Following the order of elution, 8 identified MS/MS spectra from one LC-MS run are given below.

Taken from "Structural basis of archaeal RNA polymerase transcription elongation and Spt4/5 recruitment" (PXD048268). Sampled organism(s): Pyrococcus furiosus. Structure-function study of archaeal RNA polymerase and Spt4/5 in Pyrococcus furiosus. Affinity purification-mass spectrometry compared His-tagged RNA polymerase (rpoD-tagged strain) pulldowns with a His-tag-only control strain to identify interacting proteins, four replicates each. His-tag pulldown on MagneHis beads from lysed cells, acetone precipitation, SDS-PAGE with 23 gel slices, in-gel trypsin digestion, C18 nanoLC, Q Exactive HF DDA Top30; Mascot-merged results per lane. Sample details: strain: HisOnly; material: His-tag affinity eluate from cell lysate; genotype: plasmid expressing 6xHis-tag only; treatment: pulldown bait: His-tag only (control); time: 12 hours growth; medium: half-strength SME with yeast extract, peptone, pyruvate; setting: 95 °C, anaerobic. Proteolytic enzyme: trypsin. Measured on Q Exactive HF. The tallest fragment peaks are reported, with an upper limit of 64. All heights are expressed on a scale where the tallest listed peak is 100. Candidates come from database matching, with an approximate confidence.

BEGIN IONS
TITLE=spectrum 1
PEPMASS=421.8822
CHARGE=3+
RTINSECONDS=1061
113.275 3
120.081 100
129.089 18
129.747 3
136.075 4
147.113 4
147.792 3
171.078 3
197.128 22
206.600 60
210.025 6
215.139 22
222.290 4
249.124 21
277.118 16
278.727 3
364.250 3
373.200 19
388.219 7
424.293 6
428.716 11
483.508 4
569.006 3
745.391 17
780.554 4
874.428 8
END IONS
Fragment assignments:
  147.113 y1
  388.219 y4
  745.391 y7
  373.200 y7++
  874.428 y8
  428.716 y8-H2O++
  215.139 a2
  249.124 internal-FE-CO
  277.118 internal-FE
  120.081 imm(F)
Top candidate: EIFESNRPGSK
ID confidence: 90%
Share of listed intensity explained: 60%
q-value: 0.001

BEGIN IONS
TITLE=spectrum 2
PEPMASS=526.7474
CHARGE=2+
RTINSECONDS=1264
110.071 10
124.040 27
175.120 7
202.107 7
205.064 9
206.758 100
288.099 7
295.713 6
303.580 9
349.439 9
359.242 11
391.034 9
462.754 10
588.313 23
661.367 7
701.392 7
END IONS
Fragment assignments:
  175.120 y1
  359.242 y3
  588.313 y5
  701.392 y6
  205.064 b2
Top candidate: GM[+15.9949]M[+15.9949]LNDALR
ID confidence: 99%
Share of listed intensity explained: 22%
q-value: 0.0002

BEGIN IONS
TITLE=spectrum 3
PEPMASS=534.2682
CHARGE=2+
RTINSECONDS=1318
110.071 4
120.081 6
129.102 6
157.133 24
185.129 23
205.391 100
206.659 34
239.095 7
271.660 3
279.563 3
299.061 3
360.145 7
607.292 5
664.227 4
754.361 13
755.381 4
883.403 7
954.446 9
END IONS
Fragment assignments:
  607.292 y5
  754.361 y6
  883.403 y7
  954.446 y8
  185.129 b2
  129.102 y1-H2O
  157.133 a2
  120.081 imm(F)
Top candidate: LAEFTEETK
ID confidence: 99%
Share of listed intensity explained: 35%
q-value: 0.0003

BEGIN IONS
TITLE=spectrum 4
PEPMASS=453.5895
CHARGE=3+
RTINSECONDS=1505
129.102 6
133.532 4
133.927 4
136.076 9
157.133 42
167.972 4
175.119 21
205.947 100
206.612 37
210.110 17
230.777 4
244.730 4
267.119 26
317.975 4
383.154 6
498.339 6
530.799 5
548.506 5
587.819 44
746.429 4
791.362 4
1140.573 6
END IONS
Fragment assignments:
  175.119 y1
  498.339 y4
  530.799 y8++
  587.819 y9++
  157.133 a2
  136.076 imm(Y)
Top candidate: AINYNREPIIR
ID confidence: 90%
Share of listed intensity explained: 35%
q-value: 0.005

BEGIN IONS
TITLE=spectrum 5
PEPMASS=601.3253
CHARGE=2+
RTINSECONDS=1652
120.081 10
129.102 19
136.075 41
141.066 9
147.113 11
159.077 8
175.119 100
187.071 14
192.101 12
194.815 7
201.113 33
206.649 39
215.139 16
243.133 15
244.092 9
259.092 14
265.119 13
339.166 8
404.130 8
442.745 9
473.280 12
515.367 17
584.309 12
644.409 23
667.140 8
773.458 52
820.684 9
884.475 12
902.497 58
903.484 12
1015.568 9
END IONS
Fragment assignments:
  175.119 y1
  515.367 y4
  644.409 y5
  773.458 y6
  902.497 y7
  1015.568 y8
  187.071 b2
  884.475 y7-H2O
  442.745 y7-H2O++
  159.077 a2
  215.139 internal-LE-CO
  243.133 internal-LE
  259.092 internal-EE
Top candidate: ADLEEELVKR
ID confidence: 99%
Share of listed intensity explained: 56%
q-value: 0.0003

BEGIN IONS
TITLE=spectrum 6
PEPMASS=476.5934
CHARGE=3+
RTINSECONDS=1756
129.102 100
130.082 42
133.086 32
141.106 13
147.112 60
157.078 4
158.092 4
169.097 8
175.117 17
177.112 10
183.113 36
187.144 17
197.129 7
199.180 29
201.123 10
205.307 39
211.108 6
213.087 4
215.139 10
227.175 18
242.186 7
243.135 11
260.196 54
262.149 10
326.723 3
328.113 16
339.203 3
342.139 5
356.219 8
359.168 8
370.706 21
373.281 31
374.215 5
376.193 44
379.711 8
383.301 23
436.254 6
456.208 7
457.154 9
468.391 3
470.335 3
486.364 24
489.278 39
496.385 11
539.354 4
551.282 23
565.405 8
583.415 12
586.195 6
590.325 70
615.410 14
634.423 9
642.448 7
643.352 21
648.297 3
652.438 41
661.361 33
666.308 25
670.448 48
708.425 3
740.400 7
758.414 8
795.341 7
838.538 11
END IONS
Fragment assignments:
  147.112 y1
  260.196 y2
  373.281 y3
  187.144 y3++
  486.364 y4
  615.410 y5
  129.102 y1-H2O
  242.186 y2-H2O
  211.108 b2-H2O
  339.203 b3-H2O
  436.254 b4-H2O
  551.282 b5-H2O
  666.308 b6-H2O
  201.123 a2
  328.113 internal-PDD
  356.219 internal-EIL
  456.208 internal-KPDD
  457.154 internal-PDDE
  586.195 internal-PDDEE
Top candidate: EVKPDDEEILLK
ID confidence: 90%
Share of listed intensity explained: 36%
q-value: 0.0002

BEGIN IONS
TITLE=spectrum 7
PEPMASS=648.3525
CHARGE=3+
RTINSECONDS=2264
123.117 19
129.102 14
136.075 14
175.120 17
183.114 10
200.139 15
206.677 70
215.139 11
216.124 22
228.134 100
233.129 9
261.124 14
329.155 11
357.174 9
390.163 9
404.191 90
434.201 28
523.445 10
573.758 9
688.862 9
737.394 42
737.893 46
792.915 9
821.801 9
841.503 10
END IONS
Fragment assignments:
  175.120 y1
  841.503 y7
  688.862 y11++
  737.394 y12++
  228.134 b2
  792.915 y13-H2O++
  200.139 a2
  357.174 internal-NLE
  390.163 internal-EPY
  136.075 imm(Y)
  737.893 y12++ M+1
Top candidate: LNLEPYEKDHALFVVR
ID confidence: 90%
Share of listed intensity explained: 47%
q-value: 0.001

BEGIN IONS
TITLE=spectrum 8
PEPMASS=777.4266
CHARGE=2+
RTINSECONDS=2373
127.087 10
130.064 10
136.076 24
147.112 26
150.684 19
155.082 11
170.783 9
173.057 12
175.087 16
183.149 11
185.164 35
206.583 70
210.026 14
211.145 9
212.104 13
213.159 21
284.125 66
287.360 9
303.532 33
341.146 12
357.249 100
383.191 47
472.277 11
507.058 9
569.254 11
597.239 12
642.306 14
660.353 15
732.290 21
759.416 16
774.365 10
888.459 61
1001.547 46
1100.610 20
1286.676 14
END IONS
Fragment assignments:
  147.112 y1
  357.249 y3
  472.277 y4
  660.353 y6
  759.416 y7
  888.459 y8
  1001.547 y9
  1100.610 y10
  1286.676 y12
  284.125 internal-PGE
  341.146 internal-GPGE
  383.191 internal-PGEV
Top candidate: IGPGEVIEVSTDPLK
ID confidence: 99%
Share of listed intensity explained: 52%
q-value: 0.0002